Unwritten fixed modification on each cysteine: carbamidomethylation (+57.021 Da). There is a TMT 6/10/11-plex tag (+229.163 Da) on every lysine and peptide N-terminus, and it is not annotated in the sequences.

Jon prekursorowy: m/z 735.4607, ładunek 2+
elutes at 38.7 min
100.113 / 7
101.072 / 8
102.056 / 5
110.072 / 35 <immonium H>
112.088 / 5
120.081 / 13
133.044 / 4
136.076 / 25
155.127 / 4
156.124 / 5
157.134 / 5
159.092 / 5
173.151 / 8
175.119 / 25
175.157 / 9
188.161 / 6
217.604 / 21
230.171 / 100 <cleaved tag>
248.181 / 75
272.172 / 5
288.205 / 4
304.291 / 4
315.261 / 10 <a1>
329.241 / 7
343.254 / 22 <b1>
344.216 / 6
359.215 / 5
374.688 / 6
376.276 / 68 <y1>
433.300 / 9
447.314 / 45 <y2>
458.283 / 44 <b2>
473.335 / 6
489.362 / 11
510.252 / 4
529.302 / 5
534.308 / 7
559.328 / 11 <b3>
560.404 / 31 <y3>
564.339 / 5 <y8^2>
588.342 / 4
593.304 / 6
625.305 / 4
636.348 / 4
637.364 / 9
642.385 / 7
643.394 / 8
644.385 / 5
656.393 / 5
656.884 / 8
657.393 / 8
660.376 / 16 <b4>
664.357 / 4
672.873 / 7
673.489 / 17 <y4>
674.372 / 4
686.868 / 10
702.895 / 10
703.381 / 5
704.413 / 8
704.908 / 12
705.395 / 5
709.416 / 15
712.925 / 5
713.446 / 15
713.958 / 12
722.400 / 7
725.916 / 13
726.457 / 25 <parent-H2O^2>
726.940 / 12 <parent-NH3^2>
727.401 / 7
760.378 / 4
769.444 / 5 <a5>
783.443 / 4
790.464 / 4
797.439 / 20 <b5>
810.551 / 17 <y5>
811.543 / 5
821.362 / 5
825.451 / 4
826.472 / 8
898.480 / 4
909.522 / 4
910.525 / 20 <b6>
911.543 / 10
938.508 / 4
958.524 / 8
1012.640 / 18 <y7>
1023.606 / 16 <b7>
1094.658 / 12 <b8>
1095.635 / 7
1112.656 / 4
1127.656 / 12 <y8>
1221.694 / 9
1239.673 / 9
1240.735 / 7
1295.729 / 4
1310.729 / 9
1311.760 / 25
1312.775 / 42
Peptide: LDTTHLLAK
ID confidence: confident
Lower-ranked matches: none
Mods: only the fixed ones
Formula: C61[13C]8H118N14[15N]2O18
Precursor error: +3.4 ppm
Backbone bonds with an ion: 8 of 8
Stretches of unproven order: none

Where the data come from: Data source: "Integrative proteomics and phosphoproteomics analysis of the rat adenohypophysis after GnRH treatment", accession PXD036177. This sample is of Rattus norvegicus origin. Sample conditions: material: adenohypophysis; multiplexed conditions: negative control and GnRH (gonadorelin) treated. Protein digestion was performed with trypsin. Instrument used: Q Exactive HF. Fragmentation used: HCD.